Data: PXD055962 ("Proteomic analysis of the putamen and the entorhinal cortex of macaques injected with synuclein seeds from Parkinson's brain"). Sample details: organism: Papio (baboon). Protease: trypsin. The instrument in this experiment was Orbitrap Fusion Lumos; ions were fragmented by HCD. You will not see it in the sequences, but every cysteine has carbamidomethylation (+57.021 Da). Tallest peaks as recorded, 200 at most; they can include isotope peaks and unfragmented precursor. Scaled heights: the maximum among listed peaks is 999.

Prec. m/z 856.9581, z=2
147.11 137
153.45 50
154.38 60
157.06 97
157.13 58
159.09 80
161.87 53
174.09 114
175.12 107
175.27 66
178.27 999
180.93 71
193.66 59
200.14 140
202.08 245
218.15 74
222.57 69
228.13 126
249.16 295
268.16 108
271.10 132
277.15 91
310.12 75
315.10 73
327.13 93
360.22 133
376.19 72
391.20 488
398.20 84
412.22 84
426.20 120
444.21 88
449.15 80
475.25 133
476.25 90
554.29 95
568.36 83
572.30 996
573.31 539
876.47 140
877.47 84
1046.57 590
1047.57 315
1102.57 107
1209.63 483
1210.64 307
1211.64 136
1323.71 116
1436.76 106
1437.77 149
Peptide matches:
1) YINLYGLQQQGIFR	0.90
Mods: none; Molecular formula: C80H121N21O21; Matched intensity: 36%; Source protein: SLIT-ROBO Rho GTPase-activating protein 3 (SRGAP3, A0A096NA88)
What each peak is:
* 1046.57 = y9
* 391.20 = b3
* 1209.63 = y10
* 1047.57 = y9 M+1
* 1210.64 = y10 M+1
* 249.16 = a2
* 1437.77 = y12 M+1
* 876.47 = y7
* 1211.64 = y10 M+2
* 175.12 = y1
* 1436.76 = y12
* 277.15 = b2
* 877.47 = y7 M+1